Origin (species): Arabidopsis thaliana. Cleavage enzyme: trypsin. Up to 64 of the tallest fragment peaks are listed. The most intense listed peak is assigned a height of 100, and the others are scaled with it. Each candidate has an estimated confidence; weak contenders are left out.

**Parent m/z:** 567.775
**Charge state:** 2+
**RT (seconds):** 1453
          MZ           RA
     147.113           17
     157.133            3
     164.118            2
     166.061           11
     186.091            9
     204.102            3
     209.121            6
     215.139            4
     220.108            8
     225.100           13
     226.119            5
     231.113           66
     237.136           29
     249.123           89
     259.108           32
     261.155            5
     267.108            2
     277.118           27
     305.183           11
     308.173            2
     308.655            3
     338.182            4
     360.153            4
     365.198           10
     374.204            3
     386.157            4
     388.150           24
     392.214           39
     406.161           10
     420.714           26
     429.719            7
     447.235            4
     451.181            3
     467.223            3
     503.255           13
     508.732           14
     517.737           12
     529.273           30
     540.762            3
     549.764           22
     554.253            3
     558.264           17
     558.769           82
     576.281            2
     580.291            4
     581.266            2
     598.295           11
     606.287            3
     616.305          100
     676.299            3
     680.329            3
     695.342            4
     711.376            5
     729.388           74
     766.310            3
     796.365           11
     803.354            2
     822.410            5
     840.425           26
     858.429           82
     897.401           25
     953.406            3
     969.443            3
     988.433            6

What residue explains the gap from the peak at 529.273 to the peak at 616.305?
Here the gap is 87.032, a match for serine (S) with its residue mass of 87.032.

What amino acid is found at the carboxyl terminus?
Residue: lysine (K).

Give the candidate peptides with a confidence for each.
- EFELSHSGTK	0.99

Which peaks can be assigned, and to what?
147.113 -> y1, 225.100 -> SH internal, 249.123 -> a2, 259.108 -> b2-H2O, 277.118 -> b2, 305.183 -> y3, 308.655 -> y6²⁺, 365.198 -> y7²⁺, 374.204 -> y4-H2O, 388.150 -> b3-H2O, 392.214 -> y4, 406.161 -> b3, 420.714 -> y8-H2O²⁺, 429.719 -> y8²⁺, 467.223 -> ELSH internal, 503.255 -> y9²⁺, 529.273 -> y5, 558.769 -> parent-H2O²⁺, 598.295 -> y6-H2O, 616.305 -> y6, 711.376 -> y7-H2O, 729.388 -> y7, 840.425 -> y8-H2O, 858.429 -> y8, 988.433 -> b9
Another precursor seems to contribute: VHTGYEWNK (2+), giving 237.136 -> b2, 261.155 -> y2, 338.182 -> b3, 447.235 -> y3, 558.264 -> b5, 576.281 -> y4, 796.365 -> y6